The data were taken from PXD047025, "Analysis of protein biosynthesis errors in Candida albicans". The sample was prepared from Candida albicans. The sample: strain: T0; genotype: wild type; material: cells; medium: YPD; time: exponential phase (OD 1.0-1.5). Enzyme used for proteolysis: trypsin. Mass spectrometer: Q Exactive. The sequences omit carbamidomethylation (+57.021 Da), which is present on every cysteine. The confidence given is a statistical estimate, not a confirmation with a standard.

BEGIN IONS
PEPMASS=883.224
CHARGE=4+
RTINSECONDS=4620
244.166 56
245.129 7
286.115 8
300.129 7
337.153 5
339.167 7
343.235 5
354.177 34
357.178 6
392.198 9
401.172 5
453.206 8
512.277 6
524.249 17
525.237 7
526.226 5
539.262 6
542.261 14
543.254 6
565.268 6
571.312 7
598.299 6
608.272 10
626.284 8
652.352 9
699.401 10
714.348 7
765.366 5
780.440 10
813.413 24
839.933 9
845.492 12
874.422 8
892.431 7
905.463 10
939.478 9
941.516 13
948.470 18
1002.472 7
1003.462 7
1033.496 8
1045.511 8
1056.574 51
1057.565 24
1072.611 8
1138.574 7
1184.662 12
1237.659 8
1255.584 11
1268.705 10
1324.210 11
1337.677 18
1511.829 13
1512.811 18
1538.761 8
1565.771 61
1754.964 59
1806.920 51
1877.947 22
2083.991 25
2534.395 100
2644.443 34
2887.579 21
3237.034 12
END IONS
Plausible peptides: {"ELNNATPQQPFFFLKPSSSVLKPDSGPFLVPK": 0.90}
PTMs: none; Chemical formula: C166H253N39O46; Calculated monoisotopic mass: 3528.8657 Da; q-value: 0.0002; From protein: oxaloacetate tautomerase (CAALFM_C114320CA, A0A1D8PFV6); Order not fixed by the main ion series: E1-N3, N4-A5, P7-Q9, P10-K15, P16-L21, P23-L29, P31-K32
Peak identities: 244.166 -> y(2), 245.129 -> internal-PF, 300.129 -> internal-NNA, 339.167 -> b(3)-H2O, 343.235 -> y(3), 354.177 -> internal-PQQ, 357.178 -> b(3), 392.198 -> internal-PFF, 453.206 -> b(4)-H2O, 524.249 -> b(5)-H2O, 525.237 -> b(5)-NH3, 542.261 -> b(5), 571.312 -> internal-PSSSVL, 598.299 -> internal-PQQPF, 626.284 -> b(6)-NH3, 652.352 -> internal-PFFFL, 780.440 -> internal-PFFFLK, 941.516 -> y(9)-H2O, 1056.574 -> y(10), 1184.662 -> y(11), 1237.659 -> b(22)++, 1754.964 -> y(17), 2534.395 -> y(23), 2644.443 -> y(24)-H2O, 2887.579 -> y(26)